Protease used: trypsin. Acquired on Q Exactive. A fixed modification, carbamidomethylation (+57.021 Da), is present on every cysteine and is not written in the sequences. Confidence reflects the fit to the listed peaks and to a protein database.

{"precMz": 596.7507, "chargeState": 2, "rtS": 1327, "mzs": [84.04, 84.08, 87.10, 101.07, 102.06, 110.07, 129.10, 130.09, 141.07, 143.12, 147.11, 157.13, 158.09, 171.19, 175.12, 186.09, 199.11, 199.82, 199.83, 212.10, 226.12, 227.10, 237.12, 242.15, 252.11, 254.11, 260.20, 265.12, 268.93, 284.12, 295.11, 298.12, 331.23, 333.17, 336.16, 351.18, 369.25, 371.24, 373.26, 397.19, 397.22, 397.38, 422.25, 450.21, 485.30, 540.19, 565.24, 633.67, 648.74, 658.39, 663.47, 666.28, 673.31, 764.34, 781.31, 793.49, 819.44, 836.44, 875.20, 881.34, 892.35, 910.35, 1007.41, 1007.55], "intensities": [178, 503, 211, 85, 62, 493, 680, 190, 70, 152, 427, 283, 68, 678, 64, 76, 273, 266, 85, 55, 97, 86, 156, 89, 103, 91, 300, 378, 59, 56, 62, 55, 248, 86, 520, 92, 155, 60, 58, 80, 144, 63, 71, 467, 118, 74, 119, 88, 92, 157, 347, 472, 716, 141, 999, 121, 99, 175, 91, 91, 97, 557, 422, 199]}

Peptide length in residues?
Number of residues: 11.

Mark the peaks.
781.31 (y7), 910.35 (y8), 666.28 (y6), 450.21 (y4), 1007.41 (y9), 84.04 (immonium E-H2O), 565.24 (y5), 892.35 (y8-H2O), 186.09 (b2), 158.09 (a2), 175.12 (y1), 102.06 (immonium E)

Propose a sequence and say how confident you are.
1. ANPEDTDSMGR (99%)

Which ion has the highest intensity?
m/z 781.31 is y7: the last 7 residues (DTDSMGR), charge 1+.

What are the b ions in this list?
b2.

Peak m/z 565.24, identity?
m/z: 565.24 | Ion: y5 | Description: the last 5 residues (DSMGR), charge 1+